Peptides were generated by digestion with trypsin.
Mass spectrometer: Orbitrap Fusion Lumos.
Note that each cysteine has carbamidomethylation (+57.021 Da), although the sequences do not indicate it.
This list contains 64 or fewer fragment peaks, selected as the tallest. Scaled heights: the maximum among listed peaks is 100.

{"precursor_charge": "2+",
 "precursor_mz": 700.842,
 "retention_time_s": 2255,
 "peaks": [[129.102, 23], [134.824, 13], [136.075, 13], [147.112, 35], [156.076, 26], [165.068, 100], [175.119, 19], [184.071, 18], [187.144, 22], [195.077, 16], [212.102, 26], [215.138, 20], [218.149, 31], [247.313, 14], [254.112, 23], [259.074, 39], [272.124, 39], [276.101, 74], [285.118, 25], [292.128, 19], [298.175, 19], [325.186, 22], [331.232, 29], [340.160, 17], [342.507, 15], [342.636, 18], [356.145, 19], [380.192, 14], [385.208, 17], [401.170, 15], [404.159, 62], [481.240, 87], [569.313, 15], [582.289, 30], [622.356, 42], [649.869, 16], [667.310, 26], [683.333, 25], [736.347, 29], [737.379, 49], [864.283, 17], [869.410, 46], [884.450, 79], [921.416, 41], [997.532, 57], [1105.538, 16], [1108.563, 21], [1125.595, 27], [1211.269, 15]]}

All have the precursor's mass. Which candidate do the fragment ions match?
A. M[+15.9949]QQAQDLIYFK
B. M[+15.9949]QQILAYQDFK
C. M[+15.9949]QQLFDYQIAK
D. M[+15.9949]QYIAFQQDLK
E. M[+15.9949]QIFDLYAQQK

Best fit: C

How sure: confident, 99%
Fragment ions: 129.102 is y1-H2O+, 136.075 is immonium Y, 147.112 is y1+, 212.102 is b2-CH4SO+, 218.149 is y2+, 259.074 is b2-NH3+, 276.101 is b2+, 331.232 is y3+, 340.160 is b3-CH4SO+, 404.159 is b3+, 622.356 is y5+, 737.379 is y6+, 884.450 is y7+, 997.532 is y8+, 1108.563 is y9-NH3+, 1125.595 is y9+